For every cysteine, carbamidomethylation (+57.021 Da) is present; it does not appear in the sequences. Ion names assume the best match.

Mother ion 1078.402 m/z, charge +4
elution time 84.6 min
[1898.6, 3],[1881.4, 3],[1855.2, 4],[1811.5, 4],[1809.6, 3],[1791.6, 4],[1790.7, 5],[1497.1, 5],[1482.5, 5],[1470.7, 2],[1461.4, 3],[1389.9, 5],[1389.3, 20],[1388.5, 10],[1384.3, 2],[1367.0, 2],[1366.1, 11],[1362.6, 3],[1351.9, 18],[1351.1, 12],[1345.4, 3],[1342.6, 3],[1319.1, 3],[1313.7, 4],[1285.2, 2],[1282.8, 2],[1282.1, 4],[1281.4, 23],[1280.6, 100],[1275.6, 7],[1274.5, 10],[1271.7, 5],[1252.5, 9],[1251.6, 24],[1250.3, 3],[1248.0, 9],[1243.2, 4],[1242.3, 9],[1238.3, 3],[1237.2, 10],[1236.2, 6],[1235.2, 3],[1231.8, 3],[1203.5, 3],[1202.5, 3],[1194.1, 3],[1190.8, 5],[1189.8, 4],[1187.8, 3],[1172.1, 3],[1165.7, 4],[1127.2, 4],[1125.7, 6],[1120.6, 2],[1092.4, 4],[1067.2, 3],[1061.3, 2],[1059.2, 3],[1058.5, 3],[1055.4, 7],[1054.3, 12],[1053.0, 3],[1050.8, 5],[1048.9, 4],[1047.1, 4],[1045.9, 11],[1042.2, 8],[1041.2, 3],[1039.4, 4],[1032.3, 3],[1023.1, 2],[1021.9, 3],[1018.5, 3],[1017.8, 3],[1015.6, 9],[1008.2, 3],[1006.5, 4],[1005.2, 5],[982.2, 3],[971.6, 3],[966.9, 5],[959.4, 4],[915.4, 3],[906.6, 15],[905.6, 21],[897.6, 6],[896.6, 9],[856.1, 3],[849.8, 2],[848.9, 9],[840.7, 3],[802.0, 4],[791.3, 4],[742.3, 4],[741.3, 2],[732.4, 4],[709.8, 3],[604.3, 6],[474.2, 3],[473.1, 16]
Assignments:
473.1 → y4
604.3 → y5 +M
732.4 → y6 +K
1251.6 → y22^2
741.3 → b6
1482.5 → b13
848.9 → b15^2 +VD
1809.6 → b16 +L
905.6 → b16^2
1125.7 → b20^2
1351.1 → b36^3
1202.5 → y22-98^2
1242.3 → y22-18^2
896.6 → b16-18^2
1388.5 → y37^3 or b37^3
1054.3 → precursor-98^4
474.2 → y4 isotope
Best match: FSEMMDHMGGDEDVDLPEVDGADDDSQDS(ph)DDEKMPDLE
Conf.: 0.60
Other contenders: FSEMMDHMGGDEDVDLPEVDGADDDS(ph)QDSDDEKMPDLE 0.30
Organism: Mus musculus
Observed mass: 4309.579 Da

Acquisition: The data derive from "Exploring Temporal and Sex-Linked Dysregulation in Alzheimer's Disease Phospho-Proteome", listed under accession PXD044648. In terms of species, the sample is from Mus musculus. Hippocampus lysed in 2% SDS with protease/phosphatase inhibitors, FASP digestion with LysC/trypsin, C18 desalting, TiO2 phosphopeptide enrichment; 300 ng injected, randomized; NanoAcquity UPLC with Orbitrap Elite LC-MS/MS. Sample conditions: material: hippocampus; time: 9 months of age; extract: TiO2-enriched phosphopeptides. Protease: trypsin. Run on LTQ Orbitrap Elite, fragmented with CID. Fragment tolerance: 0.5 m/z.